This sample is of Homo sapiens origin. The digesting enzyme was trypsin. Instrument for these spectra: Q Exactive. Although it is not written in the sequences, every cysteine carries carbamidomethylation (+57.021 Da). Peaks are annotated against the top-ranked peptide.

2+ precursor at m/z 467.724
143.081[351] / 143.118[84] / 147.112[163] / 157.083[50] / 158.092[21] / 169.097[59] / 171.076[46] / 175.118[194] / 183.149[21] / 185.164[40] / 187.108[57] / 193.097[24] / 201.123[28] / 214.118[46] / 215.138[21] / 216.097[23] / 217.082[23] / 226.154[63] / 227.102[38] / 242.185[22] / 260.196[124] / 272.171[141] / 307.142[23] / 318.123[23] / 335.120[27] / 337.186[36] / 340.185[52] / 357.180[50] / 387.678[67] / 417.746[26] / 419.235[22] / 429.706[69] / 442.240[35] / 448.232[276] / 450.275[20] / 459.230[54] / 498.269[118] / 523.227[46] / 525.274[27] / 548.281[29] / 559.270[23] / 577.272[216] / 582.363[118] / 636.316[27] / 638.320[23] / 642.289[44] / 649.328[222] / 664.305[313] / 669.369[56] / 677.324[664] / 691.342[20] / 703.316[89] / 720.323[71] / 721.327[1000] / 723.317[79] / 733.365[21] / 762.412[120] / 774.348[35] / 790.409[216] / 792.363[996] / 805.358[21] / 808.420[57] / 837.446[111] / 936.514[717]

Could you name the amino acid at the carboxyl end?
The residue is arginine (R).

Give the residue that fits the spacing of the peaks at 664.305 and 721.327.
Observed difference: 57.022. Matching residue: glycine (G). Residue mass: 57.021.

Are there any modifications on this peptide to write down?
None.

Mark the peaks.
y1	175.12
y3	448.23
y4	577.27
y5	664.31
y6	721.33
y7	792.36
b2	143.08
b3	214.12
y1-NH3	158.09
y2-NH3	318.12
y6-H2O	703.32
y7-H2O	774.35
y7-H2O++	387.68
internal-AGS	216.10
internal-SE	217.08

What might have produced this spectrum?
1. AAAGSELCR (99%)

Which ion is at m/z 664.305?
m/z 664.305 is identified as y5, representing the last 5 residues (SELCR), charge 1+.

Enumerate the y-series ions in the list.
y1, y3, y4, y5, y6 and y7.